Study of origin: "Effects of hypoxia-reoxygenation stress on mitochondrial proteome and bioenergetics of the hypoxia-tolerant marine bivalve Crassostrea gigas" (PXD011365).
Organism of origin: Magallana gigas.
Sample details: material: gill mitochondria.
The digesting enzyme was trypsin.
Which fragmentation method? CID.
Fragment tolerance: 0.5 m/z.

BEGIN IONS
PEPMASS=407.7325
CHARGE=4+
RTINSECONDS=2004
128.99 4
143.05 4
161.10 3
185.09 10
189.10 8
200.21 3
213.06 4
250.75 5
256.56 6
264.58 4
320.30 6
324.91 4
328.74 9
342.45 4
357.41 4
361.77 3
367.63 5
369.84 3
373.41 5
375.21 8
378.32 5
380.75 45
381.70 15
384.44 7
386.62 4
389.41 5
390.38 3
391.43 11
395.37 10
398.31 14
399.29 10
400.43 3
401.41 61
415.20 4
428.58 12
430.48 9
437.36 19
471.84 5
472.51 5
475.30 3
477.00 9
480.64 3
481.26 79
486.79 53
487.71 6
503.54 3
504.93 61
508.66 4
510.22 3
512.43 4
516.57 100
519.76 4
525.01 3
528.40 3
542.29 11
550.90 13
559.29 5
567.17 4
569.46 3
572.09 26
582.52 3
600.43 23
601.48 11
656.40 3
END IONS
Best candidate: AKSQLQVQVDDLKR
P(correct): 98%
Modifications: none
Share of listed intensity explained: 17%
Bonds covered: 5 of 13
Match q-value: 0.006
Residues whose order the peaks leave open: A1-K2, S3-Q4, Q8-R14
Peak assignments: b2 at 200.21 | b6++ at 328.74 | y3-H2O or b4-NH3 at 398.31 | b4 at 415.20 | y7++ at 437.36 | y12+++ at 477.00 | y8++ at 486.79 | b5 at 528.40 | y9++ at 550.90 | b6 at 656.40